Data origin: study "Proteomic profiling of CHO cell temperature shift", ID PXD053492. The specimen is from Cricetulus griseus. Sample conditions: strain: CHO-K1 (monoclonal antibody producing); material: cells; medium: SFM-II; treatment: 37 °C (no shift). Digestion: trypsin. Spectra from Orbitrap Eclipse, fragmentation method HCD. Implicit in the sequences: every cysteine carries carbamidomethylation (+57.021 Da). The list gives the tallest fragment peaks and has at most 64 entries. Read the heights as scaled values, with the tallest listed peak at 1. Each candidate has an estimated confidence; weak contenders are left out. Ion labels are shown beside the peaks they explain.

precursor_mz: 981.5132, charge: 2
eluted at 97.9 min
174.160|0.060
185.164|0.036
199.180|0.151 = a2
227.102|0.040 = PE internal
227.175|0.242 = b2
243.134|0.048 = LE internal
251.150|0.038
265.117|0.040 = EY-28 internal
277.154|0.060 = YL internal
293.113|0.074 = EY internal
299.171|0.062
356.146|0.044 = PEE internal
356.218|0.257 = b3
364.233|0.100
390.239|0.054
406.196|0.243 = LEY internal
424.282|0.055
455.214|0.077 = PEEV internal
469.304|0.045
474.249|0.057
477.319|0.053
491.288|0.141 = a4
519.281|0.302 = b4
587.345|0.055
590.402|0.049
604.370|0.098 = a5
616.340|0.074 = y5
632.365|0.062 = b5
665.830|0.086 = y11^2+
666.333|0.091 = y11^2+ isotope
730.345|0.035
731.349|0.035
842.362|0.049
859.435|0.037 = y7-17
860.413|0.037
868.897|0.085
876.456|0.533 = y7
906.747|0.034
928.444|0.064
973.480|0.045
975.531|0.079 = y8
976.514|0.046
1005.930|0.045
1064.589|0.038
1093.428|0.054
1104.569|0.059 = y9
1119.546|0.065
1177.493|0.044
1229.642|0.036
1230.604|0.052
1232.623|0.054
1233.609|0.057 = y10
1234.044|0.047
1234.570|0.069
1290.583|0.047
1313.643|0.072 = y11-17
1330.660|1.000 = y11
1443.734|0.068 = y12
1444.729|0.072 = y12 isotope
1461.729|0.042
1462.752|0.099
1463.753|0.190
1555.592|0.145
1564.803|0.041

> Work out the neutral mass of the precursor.
The expression (m/z − 1.00728) × 2 evaluates to 1961.012 Da.

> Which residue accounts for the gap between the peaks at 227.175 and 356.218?
The match is glutamate (E): gap 129.043, residue mass 129.043.

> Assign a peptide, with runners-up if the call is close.
LLEYLPEEVPYNVQQK
Confidence: 0.99

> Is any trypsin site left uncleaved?
Count: 0.